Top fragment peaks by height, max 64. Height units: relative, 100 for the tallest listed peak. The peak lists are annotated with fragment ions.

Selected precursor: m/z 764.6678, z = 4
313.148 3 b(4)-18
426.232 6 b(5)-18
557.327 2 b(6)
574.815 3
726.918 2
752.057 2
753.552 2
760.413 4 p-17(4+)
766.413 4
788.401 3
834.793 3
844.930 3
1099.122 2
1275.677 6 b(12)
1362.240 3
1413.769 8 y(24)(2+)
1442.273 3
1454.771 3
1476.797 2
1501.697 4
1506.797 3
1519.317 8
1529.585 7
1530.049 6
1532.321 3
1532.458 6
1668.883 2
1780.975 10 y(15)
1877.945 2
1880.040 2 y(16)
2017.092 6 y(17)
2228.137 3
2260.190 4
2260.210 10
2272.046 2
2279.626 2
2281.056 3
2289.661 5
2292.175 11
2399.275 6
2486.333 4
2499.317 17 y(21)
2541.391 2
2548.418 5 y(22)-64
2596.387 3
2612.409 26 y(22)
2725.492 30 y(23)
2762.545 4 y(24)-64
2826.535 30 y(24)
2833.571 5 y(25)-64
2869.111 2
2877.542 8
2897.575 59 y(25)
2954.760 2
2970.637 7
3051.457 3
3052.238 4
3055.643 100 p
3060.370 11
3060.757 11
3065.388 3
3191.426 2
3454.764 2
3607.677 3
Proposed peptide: SAATLITHPFHVITLRSM[Oxidation]VQFIGRESK
Certainty: 0.90
Intensity explained: 63% | Bond coverage: 8 of 26 | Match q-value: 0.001 | Protein match: Mitochondrial carrier homolog 2 (Mtch2, Q791V5) | Residues: 132-158

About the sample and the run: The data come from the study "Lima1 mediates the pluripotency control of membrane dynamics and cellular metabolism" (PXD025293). Species sampled: Mus musculus. Recorded for this sample: treatment: proximity-dependent biotinylation of Lima1 interactors; extract: anti-biotin antibody enrichment of biotinylated peptides. Proteins were cut into peptides with trypsin. Acquisition was done on timsTOF Pro. Fragment m/z values are singly charged equivalents where a charge could be assigned, and as recorded otherwise.